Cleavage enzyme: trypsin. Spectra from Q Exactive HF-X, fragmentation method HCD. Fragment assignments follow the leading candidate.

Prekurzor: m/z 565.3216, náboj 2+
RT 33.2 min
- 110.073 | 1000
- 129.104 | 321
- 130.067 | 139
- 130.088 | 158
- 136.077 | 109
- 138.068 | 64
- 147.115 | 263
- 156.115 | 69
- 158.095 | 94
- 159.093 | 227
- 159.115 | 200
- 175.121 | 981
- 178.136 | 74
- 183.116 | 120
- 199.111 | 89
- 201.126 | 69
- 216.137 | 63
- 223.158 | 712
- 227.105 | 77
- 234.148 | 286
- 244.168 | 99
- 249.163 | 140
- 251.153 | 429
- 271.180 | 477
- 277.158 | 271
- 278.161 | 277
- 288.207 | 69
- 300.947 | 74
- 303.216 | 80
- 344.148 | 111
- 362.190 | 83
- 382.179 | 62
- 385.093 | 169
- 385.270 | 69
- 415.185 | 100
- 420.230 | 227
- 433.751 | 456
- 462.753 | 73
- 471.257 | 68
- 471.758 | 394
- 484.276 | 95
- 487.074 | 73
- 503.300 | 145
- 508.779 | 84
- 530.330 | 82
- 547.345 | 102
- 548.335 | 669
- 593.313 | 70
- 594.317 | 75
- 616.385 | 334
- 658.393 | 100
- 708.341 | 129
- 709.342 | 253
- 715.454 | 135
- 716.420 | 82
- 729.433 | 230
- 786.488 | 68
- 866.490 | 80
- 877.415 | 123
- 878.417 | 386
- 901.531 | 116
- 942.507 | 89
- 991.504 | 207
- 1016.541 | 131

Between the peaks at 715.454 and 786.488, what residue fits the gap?
The gap amounts to 71.034; the matching residue is alanine (A) at residue mass 71.037.

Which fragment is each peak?
175.121: y1, 303.216: y2, 503.300: y4, 616.385: y5, 715.454: y6, 786.488: y7, 901.531: y8, 1016.541: y9, 508.779: y9^2, 344.148: b3, 415.185: b4, 158.095: y1-NH3, 201.126: a2

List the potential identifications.
* IDDAVLAEKR, probability 99%
Apparently also in the isolation window: HIENVDWSK, charge 2, m/z 564.29; its peaks: 147.115: y1, 234.148: y2, 251.153: b2, 420.230: y3, 593.313: b5, 708.341: b6, 877.415: y7